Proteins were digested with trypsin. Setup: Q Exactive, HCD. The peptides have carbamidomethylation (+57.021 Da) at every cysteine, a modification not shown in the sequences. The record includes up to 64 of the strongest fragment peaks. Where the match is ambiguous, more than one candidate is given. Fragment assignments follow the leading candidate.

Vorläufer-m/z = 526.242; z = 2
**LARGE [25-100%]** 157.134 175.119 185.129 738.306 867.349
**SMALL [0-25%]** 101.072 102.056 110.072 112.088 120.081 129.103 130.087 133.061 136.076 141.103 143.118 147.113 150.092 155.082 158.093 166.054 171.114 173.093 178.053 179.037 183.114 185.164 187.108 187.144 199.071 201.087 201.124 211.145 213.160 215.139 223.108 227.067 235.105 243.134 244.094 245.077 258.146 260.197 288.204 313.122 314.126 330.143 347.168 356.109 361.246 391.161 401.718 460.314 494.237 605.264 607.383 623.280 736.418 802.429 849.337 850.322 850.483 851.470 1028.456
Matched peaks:
- y1 +R, 175.119
- y3 +GD, 347.168
- y4 +F, 494.237
- y5 +E, 623.280
- y6 +D, 738.306
- y7 +E, 867.349
- b2 +AL, 185.129
- y1-NH3, 158.093
- y3-NH3, 330.143
- y5-H2O, 605.264
- y7-H2O, 849.337
- y7-NH3, 850.322
- a2, 157.134
- internal-LE-CO, 215.139
- internal-ED-H2O, 227.067
- internal-LE, 243.134
- internal-ED, 245.077
- imm E, 102.056
- imm R-NH3, 112.088
- imm F, 120.081
Top hit: ALEDEFGDR
Posterior probability: 0.99
PTMs: none | Formula: C44H66N12O18 | Share of listed intensity explained: 65% | Bonds covered: 6 of 8 | Order not fixed by the main ion series: A1-L2, G7-D8